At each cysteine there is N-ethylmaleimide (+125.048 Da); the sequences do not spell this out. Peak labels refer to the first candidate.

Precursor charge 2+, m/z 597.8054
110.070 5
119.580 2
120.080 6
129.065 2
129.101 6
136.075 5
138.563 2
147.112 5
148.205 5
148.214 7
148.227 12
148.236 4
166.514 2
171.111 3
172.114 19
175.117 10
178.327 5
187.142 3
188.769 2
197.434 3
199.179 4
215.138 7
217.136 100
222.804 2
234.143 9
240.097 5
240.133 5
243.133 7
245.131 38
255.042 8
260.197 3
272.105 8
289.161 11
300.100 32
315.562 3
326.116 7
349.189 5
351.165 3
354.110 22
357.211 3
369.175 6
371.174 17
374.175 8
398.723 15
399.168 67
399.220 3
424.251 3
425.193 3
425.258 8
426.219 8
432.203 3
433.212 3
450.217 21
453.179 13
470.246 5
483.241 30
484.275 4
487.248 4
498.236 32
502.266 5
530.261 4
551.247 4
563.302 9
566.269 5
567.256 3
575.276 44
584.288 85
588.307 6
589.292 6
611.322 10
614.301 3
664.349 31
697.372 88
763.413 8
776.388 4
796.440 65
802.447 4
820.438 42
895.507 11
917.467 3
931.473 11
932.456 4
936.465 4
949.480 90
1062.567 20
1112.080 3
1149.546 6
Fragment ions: 697.37 [y6]; 584.29 [y5]; 399.17 [b3]; 796.44 [y7]; 498.24 [b4]; 300.10 [b2]; 483.24 [y4]; 371.17 [a3]; 398.72 [y7 2+]; 895.51 [y8]; 289.16 [y2]; 175.12 [y1]; 611.32 [b5]; 426.22 [y3]; 272.11 [a2]; 215.14 [int(IT)]; 589.29 [prec-NH3 2+]; 349.19 [y6 2+]; 110.07 [imm(H)]; 567.26 [y5-NH3]; 171.11 [int(AV)]; 187.14 [int(IT-CO)]
Match: CAVVITGHNR (0.99)
Elemental formula: C50H83N17O15S
Calculated mass: 1193.5975 Da
Precursor error: -1.1 ppm
Share of listed intensity explained: 43%
Bonds covered: 8 of 9
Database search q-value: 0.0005
Observed mass: 1193.596 Da
Specificity: one end was not made by the enzyme
Residues whose order the peaks leave open: C1-A2

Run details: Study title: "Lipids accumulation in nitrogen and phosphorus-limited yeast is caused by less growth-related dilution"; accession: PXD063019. The study's record names Yarrowia lipolytica and Rhodotorula toruloides. Sample details: strain: IFO0880; material: cells; method: label-free data-dependent acquisition, Orbitrap Fusion Lumos. Proteins were digested with trypsin. How were the ions fragmented? By HCD.